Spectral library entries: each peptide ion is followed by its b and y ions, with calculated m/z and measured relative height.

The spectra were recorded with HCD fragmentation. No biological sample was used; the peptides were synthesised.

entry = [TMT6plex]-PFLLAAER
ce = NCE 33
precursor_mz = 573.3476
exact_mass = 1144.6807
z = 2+
#mz, Height, annotation
175.119, 1.000, y(1)
304.162, 0.030, y(2)
327.223, 0.010, b(1)
375.199, 0.040, y(3)
446.236, 0.070, y(4)
474.291, 0.120, b(2)
559.320, 0.090, y(5)
587.375, 0.260, b(3)
672.404, 0.060, y(6)
700.460, 0.210, b(4)
771.497, 0.190, b(5)
819.472, 0.050, y(7)
842.534, 0.140, b(6)
971.576, 0.170, b(7)

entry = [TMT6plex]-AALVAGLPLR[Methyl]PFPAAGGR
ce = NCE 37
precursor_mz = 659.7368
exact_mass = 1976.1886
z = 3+
#mz, Height, annotation
175.119, 0.320, y(1)
216.122, 0.040, y(5)++
232.140, 0.030, y(2)
264.648, 0.060, y(6)++
289.162, 0.040, y(3)
301.207, 0.600, b(1)
360.199, 0.050, y(4)
372.244, 0.590, b(2)
386.709, 0.020, y(8)++
431.236, 0.020, y(5)
471.767, 0.020, y(9)++
485.328, 0.700, b(3)
528.289, 0.240, y(6)
576.835, 0.050, y(11)++
584.397, 0.490, b(4)
603.400, 0.080, b(10)++
655.434, 0.280, b(5)
661.888, 0.040, y(13)++
675.357, 0.050, y(7)
697.407, 0.080, y(14)++
712.456, 1.000, b(6)
725.461, 0.050, b(12)++
746.941, 0.060, y(15)++
772.410, 0.660, y(8)
803.483, 0.080, y(16)++
825.540, 0.410, b(7)
839.002, 0.070, y(17)++
845.024, 0.020, b(15)++
873.535, 0.040, b(16)++
902.046, 0.040, b(17)++
1035.676, 0.040, b(9)

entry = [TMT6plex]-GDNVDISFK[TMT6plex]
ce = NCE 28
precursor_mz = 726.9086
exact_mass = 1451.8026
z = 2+
#mz, Height, annotation
376.276, 0.360, y(1)
402.219, 0.760, b(2)
516.262, 0.130, b(3)
523.344, 0.140, y(2)
610.376, 0.410, y(3)
615.330, 0.110, b(4)
723.460, 0.770, y(4)
730.357, 1.000, b(5)
838.487, 0.250, y(5)
843.441, 0.210, b(6)
930.473, 0.120, b(7)
937.556, 0.140, y(6)
1051.599, 0.320, y(7)
1077.541, 0.110, b(8)

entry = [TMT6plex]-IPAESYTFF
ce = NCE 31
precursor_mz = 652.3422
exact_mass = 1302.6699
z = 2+
#mz, Height, annotation
166.086, 0.232, y(1)
313.155, 0.427, y(2)
343.254, 0.512, b(1)
511.344, 0.171, b(3)
640.387, 0.866, b(4)
727.419, 1.000, b(5)
890.482, 0.708, b(6)
991.530, 0.829, b(7)
1138.598, 0.073, b(8)

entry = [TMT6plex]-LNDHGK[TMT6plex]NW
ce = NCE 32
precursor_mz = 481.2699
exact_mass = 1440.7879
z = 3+
#mz, Height, annotation
205.097, 0.030, y(1)
319.140, 0.030, y(2)
343.254, 0.030, b(1)
355.195, 0.230, b(4)++
383.706, 0.140, b(5)++
435.743, 0.100, y(5)++
457.297, 0.070, b(2)
493.256, 0.010, y(6)++
550.278, 0.030, y(7)++
562.335, 0.120, b(6)++
572.324, 1.000, b(3)
619.356, 0.080, b(7)++
676.398, 0.120, y(3)
709.383, 0.060, b(4)
733.419, 0.620, y(4)
766.405, 0.020, b(5)
870.478, 0.020, y(5)

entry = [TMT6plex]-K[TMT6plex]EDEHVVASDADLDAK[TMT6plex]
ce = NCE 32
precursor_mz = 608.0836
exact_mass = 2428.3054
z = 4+
#mz, Height, annotation
224.160, 0.010, y(2)++
338.216, 0.030, y(4)++
366.538, 0.220, b(5)+++
376.276, 0.440, y(1)
399.561, 0.280, b(6)+++
416.252, 0.110, b(3)++
432.583, 0.230, b(7)+++
447.313, 0.800, y(2)
456.263, 0.230, b(8)+++
480.774, 0.100, b(4)++
485.273, 0.060, b(9)+++
523.616, 0.550, b(10)+++
547.295, 0.120, b(11)+++
549.303, 0.750, b(5)++
562.340, 1.000, y(3)
585.637, 0.680, b(12)+++
598.837, 0.580, b(6)++
623.332, 0.020, b(13)+++
648.372, 0.420, b(7)++
661.674, 0.060, b(14)+++
675.424, 0.130, y(4)
683.890, 0.200, b(8)++
727.406, 0.040, b(9)++
784.920, 0.180, b(10)++
790.451, 0.090, y(5)
820.438, 0.060, b(11)++
831.498, 0.030, b(3)
861.488, 0.020, y(6)
877.952, 0.510, b(12)++
960.540, 0.010, b(4)
976.515, 0.010, y(7)
1063.547, 0.010, y(8)
1134.584, 0.010, y(9)

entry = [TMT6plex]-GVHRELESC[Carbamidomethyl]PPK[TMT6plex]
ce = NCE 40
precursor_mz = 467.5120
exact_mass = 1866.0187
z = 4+
#mz, Height, annotation
237.168, 0.120, y(2)++
270.159, 0.050, b(5)+++
285.694, 0.150, y(3)++
287.192, 0.040, b(1)
340.214, 0.060, b(4)++
350.868, 0.050, b(7)+++
376.276, 0.570, y(1)
386.260, 0.090, b(2)
404.735, 0.120, b(5)++
461.277, 0.100, b(6)++
473.328, 1.000, y(2)
523.319, 0.050, b(3)
525.798, 0.300, b(7)++
569.314, 0.150, b(8)++
570.381, 0.120, y(3)
594.810, 0.030, y(8)++
649.330, 0.050, b(9)++

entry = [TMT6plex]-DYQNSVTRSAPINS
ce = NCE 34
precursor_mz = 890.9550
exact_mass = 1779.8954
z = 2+
#mz, Height, annotation
220.093, 0.095, y(2)
345.197, 1.000, b(1)
430.230, 0.238, y(4)
508.260, 0.143, b(2)
597.309, 0.143, b(8)++
636.319, 0.190, b(3)
640.825, 0.143, b(9)++
676.344, 0.238, b(10)++
724.870, 0.190, b(11)++
744.400, 0.048, y(7)
750.362, 0.143, b(4)
781.412, 0.286, b(12)++
838.434, 0.381, b(13)++
845.448, 0.095, y(8)
936.462, 0.143, b(6)
944.516, 0.048, y(9)
1031.548, 0.143, y(10)
1145.591, 0.143, y(11)
1273.650, 0.095, y(12)
1351.680, 0.048, b(10)
1436.713, 0.238, y(13)

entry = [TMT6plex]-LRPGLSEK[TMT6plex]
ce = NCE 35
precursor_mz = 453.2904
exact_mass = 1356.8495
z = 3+
#mz, Height, annotation
250.181, 0.160, b(2)++
253.163, 0.020, y(2)++
296.679, 0.020, y(3)++
327.218, 0.060, b(4)++
343.254, 0.100, b(1)
376.276, 0.580, y(1)
383.760, 0.020, b(5)++
427.276, 0.060, b(6)++
430.258, 0.090, y(6)++
491.798, 0.120, b(7)++
505.318, 0.320, y(2)
508.309, 0.060, y(7)++
592.350, 1.000, y(3)
705.434, 0.100, y(4)
762.456, 0.100, y(5)
766.514, 0.020, b(5)
859.509, 0.290, y(6)
982.588, 0.060, b(7)

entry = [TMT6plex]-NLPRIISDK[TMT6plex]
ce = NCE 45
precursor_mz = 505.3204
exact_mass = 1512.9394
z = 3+
#mz, Height, annotation
344.213, 0.940, b(1)
355.729, 0.300, b(4)++
376.276, 0.650, y(1)
412.271, 0.050, b(5)++
457.297, 1.000, b(2)
468.813, 0.030, b(6)++
491.303, 0.190, y(2)
512.329, 0.040, b(7)++
529.332, 0.080, y(7)++
554.350, 0.060, b(3)
569.843, 0.200, b(8)++
578.335, 0.660, y(3)
585.874, 0.030, y(8)++
691.419, 0.280, y(4)
710.451, 0.010, b(4)
804.503, 0.120, y(5)
1023.651, 0.010, b(7)
1138.678, 0.020, b(8)

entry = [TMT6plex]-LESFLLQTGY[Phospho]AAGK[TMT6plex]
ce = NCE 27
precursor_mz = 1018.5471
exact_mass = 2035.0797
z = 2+
#mz, Height, annotation
343.254, 0.480, b(1)
376.276, 0.390, y(1)
433.297, 0.580, y(2)
472.297, 0.690, b(2)
504.334, 0.340, y(3)
559.329, 0.300, b(3)
575.371, 0.370, y(4)
706.397, 0.510, b(4)
818.401, 0.100, y(5)
819.481, 0.910, b(5)
875.423, 0.570, y(6)
932.565, 1.000, b(6)
976.470, 0.900, y(7)
1060.624, 0.740, b(7)
1104.529, 0.160, y(8)
1161.672, 0.360, b(8)
1217.613, 0.550, y(9)
1330.697, 0.240, y(10)
1461.723, 0.140, b(10)
1477.765, 0.130, y(11)
1532.760, 0.070, b(11)
1564.797, 0.240, y(12)
1603.797, 0.190, b(12)
1660.818, 0.070, b(13)
1693.840, 0.100, y(13)

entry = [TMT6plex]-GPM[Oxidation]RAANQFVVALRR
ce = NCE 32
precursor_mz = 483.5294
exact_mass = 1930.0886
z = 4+
#mz, Height, annotation
175.119, 0.857, y(1)
258.174, 0.071, y(4)++
287.192, 0.143, b(1)
307.708, 0.214, y(5)++
344.194, 0.071, b(4)++
357.243, 0.071, y(6)++
430.777, 0.071, y(7)++
444.304, 0.143, y(3)
472.253, 0.286, b(7)++
494.806, 0.071, y(8)++
515.341, 0.286, y(4)
536.282, 1.000, b(8)++
551.828, 0.214, y(9)++
586.333, 0.357, b(14)+++
587.346, 0.357, y(10)++
609.816, 0.571, b(9)++
614.410, 0.357, y(5)
622.865, 0.357, y(11)++
659.350, 0.286, b(10)++